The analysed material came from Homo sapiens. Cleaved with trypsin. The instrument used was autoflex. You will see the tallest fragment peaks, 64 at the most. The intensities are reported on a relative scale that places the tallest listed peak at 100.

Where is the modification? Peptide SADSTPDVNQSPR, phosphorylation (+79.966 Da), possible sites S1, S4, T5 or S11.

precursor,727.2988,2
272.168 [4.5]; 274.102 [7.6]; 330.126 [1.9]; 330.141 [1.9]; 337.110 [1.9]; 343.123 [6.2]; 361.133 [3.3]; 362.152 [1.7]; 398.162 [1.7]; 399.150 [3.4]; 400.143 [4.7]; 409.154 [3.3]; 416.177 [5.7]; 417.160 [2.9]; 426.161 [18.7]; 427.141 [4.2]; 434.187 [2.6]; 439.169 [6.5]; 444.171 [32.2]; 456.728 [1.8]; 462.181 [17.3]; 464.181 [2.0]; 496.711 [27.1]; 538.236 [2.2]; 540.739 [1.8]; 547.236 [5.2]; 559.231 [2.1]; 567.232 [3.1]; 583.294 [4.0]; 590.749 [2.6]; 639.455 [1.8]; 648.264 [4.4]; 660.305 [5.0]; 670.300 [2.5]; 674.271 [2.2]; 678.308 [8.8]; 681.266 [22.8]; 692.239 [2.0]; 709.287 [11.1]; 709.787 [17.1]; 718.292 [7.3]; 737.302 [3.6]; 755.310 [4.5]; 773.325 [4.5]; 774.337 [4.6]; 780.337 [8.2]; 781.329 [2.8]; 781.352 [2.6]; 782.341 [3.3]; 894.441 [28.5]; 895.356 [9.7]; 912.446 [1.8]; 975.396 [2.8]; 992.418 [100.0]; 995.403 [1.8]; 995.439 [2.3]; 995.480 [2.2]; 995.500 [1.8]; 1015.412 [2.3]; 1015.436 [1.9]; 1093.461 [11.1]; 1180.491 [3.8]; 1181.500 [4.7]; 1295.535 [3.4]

Position of the modification: S11. Written out: SADSTPDVNQS(ph)PR. The evidence from y8++ at 496.711, y5 at 681.266 and y8 at 992.418 fits S11 and not T5. Placement on S11 fits y8++ at 496.711, y5 at 681.266 and y8 at 992.418; placement on S4 does not. For y8++ at 496.711, y5 at 681.266 and y8 at 992.418, S11 gives a match and placement on S1 gives none.

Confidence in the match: confident, 99%
Ion assignments: 992.418 [y8]; 444.171 [b5-H2O]; 894.441 [y8-H3PO4]; 496.711 [y8++]; 681.266 [y5]; 462.181 [b5]; 1093.461 [y9]; 895.356 [y7]; 678.308 [p-H3PO4++]; 780.337 [y6]; 274.102 [b3]; 718.292 [p-H2O++]; 439.169 [y3]; 343.123 [b4-H2O]; 547.236 [y9++]; 1181.500 [b12-H3PO4]; 272.168 [y2]; 755.310 [b8-H2O]; 773.325 [b8]; 648.264 [y11++]; 583.294 [y5-H3PO4]; 1180.491 [y10]; 1295.535 [y11]; 361.133 [b4]; 567.232 [y4]; 975.396 [y8-NH3]; 434.187 [a5]; 590.749 [y10++]; 674.271 [b7]; 538.236 [y9-H2O++]; 559.231 [b6]; 1015.436 [b10]; 995.500 [y9-H3PO4]